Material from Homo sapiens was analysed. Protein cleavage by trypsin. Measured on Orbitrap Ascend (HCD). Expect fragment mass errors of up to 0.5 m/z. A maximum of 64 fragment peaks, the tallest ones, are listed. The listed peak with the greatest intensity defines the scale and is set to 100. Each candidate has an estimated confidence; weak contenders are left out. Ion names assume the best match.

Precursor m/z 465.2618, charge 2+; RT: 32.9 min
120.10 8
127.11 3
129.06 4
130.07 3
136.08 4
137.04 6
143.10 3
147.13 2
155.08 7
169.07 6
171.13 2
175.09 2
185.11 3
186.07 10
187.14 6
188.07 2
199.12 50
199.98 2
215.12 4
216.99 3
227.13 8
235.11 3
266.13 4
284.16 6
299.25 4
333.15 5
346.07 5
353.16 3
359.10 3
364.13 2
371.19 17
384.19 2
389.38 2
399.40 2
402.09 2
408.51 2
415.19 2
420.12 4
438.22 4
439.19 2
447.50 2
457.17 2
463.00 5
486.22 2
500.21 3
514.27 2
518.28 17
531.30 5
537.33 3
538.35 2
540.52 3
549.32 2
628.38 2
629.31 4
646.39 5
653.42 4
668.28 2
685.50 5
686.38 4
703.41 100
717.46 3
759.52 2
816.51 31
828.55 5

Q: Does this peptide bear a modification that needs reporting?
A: Yes, the peptide has a heavy SILAC label on K8.

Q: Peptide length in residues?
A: Peptide length = 8 residues.

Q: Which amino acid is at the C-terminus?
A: Lysine (K).

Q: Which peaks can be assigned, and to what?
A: 155.08 [y1], 371.19 [y3], 518.28 [y4], 703.41 [y6], 816.51 [y7], 227.13 [b2], 353.16 [y3-H2O], 199.12 [a2], 531.30 [a5], 120.10 [imm F]

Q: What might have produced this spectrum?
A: LLGQFSEK[+8.0142]
How sure: 99%

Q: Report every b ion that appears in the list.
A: b2.

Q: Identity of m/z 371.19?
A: Ion: y3. m/z: 371.19. Corresponds to the last 3 residues (SEK), charge 1+.

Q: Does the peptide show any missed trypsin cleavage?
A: None.